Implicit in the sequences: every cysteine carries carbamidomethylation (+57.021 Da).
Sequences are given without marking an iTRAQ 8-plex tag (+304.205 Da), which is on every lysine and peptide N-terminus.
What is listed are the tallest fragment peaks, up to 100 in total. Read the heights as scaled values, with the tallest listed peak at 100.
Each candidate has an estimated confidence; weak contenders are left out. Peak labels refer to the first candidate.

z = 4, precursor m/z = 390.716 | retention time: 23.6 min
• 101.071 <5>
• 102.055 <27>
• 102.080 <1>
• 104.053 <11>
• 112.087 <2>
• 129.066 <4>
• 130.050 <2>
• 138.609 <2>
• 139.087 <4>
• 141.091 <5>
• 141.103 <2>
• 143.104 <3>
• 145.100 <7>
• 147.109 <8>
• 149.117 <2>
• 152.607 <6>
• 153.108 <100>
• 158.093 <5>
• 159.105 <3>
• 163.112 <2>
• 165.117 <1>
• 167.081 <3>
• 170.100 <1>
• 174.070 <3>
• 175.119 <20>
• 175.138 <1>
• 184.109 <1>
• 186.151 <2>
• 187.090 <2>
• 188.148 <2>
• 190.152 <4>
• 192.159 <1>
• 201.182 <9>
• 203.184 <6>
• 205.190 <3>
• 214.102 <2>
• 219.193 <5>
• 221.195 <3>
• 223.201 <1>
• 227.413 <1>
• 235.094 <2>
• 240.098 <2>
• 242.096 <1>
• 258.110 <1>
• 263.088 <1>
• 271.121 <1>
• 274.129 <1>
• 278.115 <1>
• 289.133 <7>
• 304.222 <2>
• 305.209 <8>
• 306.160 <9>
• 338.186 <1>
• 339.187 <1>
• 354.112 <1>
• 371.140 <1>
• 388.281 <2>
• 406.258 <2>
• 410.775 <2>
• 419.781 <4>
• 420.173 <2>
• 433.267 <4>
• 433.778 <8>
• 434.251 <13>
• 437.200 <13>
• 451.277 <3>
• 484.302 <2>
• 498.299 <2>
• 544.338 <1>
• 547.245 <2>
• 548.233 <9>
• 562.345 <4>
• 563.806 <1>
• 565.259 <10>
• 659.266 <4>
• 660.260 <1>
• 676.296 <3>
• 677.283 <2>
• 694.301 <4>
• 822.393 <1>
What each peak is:
175.12 → y1
306.16 → y2
437.20 → y3
565.26 → y4
694.30 → y5
563.81 → y6++
434.25 → b1
433.78 → b2++
498.30 → b3++
158.09 → y1-NH3
289.13 → y2-NH3
420.17 → y3-NH3
547.25 → y4-H2O
548.23 → y4-NH3
676.30 → y5-H2O
677.28 → y5-NH3
406.26 → a1
101.07 → imm. Q
102.06 → imm. E
104.05 → imm. M
112.09 → imm. R-NH3
Plausible peptides: {"EKEQMMR": "99%"}
Molecular formula: C51[13C]14H114N18[15N]2O19S2
Theoretical neutral mass: 1558.8421 Da
Intensity explained: 38%
Bonds covered: 6 of 6
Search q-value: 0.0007
Measured neutral mass: 1558.835 Da
Residues whose order the peaks leave open: none

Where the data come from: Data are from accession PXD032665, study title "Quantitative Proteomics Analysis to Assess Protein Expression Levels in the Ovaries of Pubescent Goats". Species sampled: Capra hircus. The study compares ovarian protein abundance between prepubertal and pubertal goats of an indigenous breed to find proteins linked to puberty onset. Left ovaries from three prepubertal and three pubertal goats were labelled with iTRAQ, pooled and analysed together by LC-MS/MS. The sample: strain: Anhui white goat; material: ovary; itraq mix: prepubertal and pubertal ovaries. For digestion, trypsin was used. Measurements were performed with Q Exactive HF as the instrument.